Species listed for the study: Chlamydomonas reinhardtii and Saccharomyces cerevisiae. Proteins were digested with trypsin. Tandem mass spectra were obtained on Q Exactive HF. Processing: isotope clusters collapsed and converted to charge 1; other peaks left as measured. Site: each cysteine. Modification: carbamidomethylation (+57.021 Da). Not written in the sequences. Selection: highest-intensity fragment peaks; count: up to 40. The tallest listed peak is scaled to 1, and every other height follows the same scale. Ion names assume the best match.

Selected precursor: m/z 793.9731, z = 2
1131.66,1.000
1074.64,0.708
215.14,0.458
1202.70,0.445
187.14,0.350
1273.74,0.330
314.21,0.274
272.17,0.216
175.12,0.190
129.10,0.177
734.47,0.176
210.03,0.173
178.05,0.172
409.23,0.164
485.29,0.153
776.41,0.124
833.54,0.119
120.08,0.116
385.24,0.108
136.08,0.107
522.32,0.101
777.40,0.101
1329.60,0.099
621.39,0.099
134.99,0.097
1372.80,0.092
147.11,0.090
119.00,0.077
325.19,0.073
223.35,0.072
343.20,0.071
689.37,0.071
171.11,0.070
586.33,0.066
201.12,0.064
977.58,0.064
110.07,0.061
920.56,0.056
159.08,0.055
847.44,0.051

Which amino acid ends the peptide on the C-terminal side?
Arginine, R.

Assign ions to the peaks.
175.12 is y1; 272.17 is y2; 409.23 is y3; 522.32 is y4; 621.39 is y5; 734.47 is y6; 833.54 is y7; 920.56 is y8; 977.58 is y9; 1074.64 is y10; 1131.66 is y11; 1202.70 is y12; 1273.74 is y13; 1372.80 is y14; 215.14 is b2; 314.21 is b3; 385.24 is b4; 187.14 is a2; 171.11 is int(VA); 110.07 is imm(H)

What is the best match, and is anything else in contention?
TIVAAGPGSVLVIHPR, near certain, 99%

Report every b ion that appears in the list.
b2, b3 and b4.